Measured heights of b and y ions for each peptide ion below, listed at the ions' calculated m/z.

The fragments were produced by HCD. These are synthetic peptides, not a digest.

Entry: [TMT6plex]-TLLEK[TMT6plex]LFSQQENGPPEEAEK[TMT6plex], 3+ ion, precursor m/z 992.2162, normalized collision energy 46
331.22 | 91 = b_1,
376.28 | 100 = y_1,
444.30 | 86 = b_2,
466.25 | 5 = y_6^2+,
505.32 | 47 = y_2,
514.78 | 7 = y_7^2+,
522.35 | 51 = b_5^2+,
557.39 | 53 = b_3,
576.36 | 57 = y_3,
578.89 | 29 = b_6^2+,
652.42 | 19 = b_7^2+,
686.43 | 61 = b_4,
695.94 | 13 = b_8^2+,
705.40 | 34 = y_4,
759.97 | 10 = b_9^2+,
824.00 | 5 = b_10^2+,
834.44 | 18 = y_5,
931.49 | 33 = y_6,
1028.55 | 15 = y_7,
1043.69 | 18 = b_5,
1156.77 | 7 = b_6

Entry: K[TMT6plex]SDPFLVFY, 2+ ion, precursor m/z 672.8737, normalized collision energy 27
182.08 | 4 = y_1,
329.15 | 41 = y_2,
329.19 | 14 = b_4^2+,
402.73 | 18 = b_5^2+,
428.22 | 3 = y_3,
459.27 | 95 = b_6^2+,
508.80 | 100 = b_7^2+,
560.32 | 25 = b_3,
582.34 | 23 = b_8^2+,
657.38 | 3 = b_4,
804.45 | 23 = b_5,
917.53 | 29 = b_6,
1016.60 | 38 = b_7

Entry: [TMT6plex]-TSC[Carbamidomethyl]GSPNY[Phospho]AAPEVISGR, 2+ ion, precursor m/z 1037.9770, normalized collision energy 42
175.12 | 60 = y_1,
232.14 | 32 = y_2,
319.17 | 58 = y_3,
331.22 | 66 = b_1,
418.25 | 39 = b_2,
432.26 | 43 = y_4,
531.32 | 71 = y_5,
578.28 | 34 = b_3,
635.30 | 47 = b_4,
660.37 | 5 = y_6,
677.31 | 4 = y_12^2+,
722.33 | 100 = b_5,
757.42 | 85 = y_7,
828.46 | 31 = y_8,
899.49 | 22 = y_9,
933.43 | 39 = b_7,
1142.52 | 8 = y_10,
1176.46 | 10 = b_8,
1247.50 | 12 = b_9,
1318.53 | 11 = b_10,
1353.62 | 16 = y_12

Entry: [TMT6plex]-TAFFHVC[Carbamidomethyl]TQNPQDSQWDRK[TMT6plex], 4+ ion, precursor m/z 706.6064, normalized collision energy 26
417.23 | 100 = b_5^2+,
466.76 | 25 = b_6^2+,
524.79 | 25 = y_6^2+,
694.86 | 50 = y_9^2+,
696.39 | 50 = b_4,
718.35 | 25 = b_10^2+,
751.88 | 25 = y_10^2+,
946.45 | 25 = y_13^2+

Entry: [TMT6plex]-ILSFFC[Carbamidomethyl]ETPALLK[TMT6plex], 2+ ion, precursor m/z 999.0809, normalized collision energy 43
343.25 | 100 = b_1,
376.28 | 64 = y_1,
456.34 | 57 = b_2,
489.36 | 34 = y_2,
543.37 | 57 = b_3,
602.44 | 19 = y_3,
673.48 | 5 = y_4,
690.44 | 27 = b_4,
770.53 | 39 = y_5,
837.51 | 19 = b_5,
871.58 | 8 = y_6,
997.54 | 9 = b_6,
1000.62 | 3 = y_7,
1126.58 | 11 = b_7,
1160.65 | 3 = y_8,
1227.63 | 6 = b_8,
1307.72 | 2 = y_9,
1395.72 | 2 = b_10,
1508.80 | 1 = b_11

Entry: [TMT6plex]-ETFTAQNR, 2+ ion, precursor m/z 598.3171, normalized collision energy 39
175.12 | 100 = y_1,
289.16 | 17 = y_2,
359.21 | 78 = b_1,
417.22 | 11 = y_3,
460.26 | 53 = b_2,
488.26 | 19 = y_4,
589.31 | 60 = y_5,
607.33 | 63 = b_3,
708.38 | 94 = b_4,
736.37 | 31 = y_6,
779.41 | 69 = b_5,
837.42 | 74 = y_7,
907.47 | 32 = b_6

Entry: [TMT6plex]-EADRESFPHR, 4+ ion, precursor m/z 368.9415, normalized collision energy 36
156.59 | 3 = y_2^2+,
175.12 | 100 = y_1,
205.12 | 27 = y_3^2+,
312.18 | 95 = y_2,
322.17 | 3 = y_5^2+,
351.19 | 61 = b_4^2+,
359.21 | 28 = b_1,
409.23 | 90 = y_3,
415.71 | 48 = b_5^2+,
430.25 | 13 = b_2,
459.23 | 72 = b_6^2+,
464.74 | 2 = y_7^2+,
532.76 | 6 = b_7^2+,
545.28 | 40 = b_3,
557.77 | 6 = y_9^2+